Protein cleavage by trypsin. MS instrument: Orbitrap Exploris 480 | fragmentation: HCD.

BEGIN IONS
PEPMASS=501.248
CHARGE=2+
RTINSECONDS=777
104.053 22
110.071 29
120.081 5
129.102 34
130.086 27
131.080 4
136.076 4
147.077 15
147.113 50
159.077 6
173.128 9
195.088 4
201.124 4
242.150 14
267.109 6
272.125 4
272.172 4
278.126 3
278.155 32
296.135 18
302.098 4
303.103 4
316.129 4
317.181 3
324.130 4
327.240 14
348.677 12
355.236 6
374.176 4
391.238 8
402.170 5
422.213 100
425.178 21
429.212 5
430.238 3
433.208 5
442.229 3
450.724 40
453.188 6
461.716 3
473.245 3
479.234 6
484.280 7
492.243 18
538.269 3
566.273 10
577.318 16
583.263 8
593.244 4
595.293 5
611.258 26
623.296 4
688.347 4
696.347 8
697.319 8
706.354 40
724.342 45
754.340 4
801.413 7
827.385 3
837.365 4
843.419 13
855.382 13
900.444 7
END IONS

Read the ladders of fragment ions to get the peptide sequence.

At charge 2+, a precursor m/z of 501.248 gives a neutral mass of 1000.481 Da.

Beginning at water plus a proton (19.018), read the y ions from the C-terminus:
y1 147.113: +128.095 = K
y2 278.155: +131.042 = M
y3 391.238: +113.083 = L/I
y4 577.318: +186.080 = W
y5 706.354: +129.036 = E
y6 843.419: +137.065 = H
y7 900.444: +57.025 = G
Gap between the last y ion and the whole peptide (MH+): 101.04 = T

From a start of one proton (1.007), the b ions read from the N-terminal end:
b2 159.077: +158.070 = tentatively A + S, or G + T, order unknown
b3 296.135: +137.058 = H
b4 425.178: +129.043 = E
b5 611.258: +186.080 = W
b6 724.342: +113.084 = L/I
b7 855.382: +131.040 = M
Delta (MH+ - H2O - last b): 128.10 = K

With a calculated mass of 1000.480 Da, TGHEWLMK is the matched peptide. The ladders do not distinguish L from I.

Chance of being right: 0.99
Explained peaks: imm M at 104.053, imm H at 110.071, y1-H2O at 129.102, y1-NH3 at 130.086, a2 at 131.080, y1 at 147.113, b2 at 159.077, internal GH at 195.088, internal HE at 267.109, b3-H2O at 278.126, y2 at 278.155, b3 at 296.135, internal EW at 316.129, internal GHE at 324.130, y3 at 391.238, y6(2+) at 422.213, b4 at 425.178, internal EWL at 429.212, y7(2+) at 450.724, internal HEW at 453.188, p-H2O(2+) at 492.243, internal HEWL at 566.273, y4 at 577.318, a5 at 583.263, b5-H2O at 593.244, b5 at 611.258, y5-H2O at 688.347, a6 at 696.347, y5 at 706.354, b6 at 724.342, a7 at 827.385, b7-H2O at 837.365, y6 at 843.419, b7 at 855.382, y7 at 900.444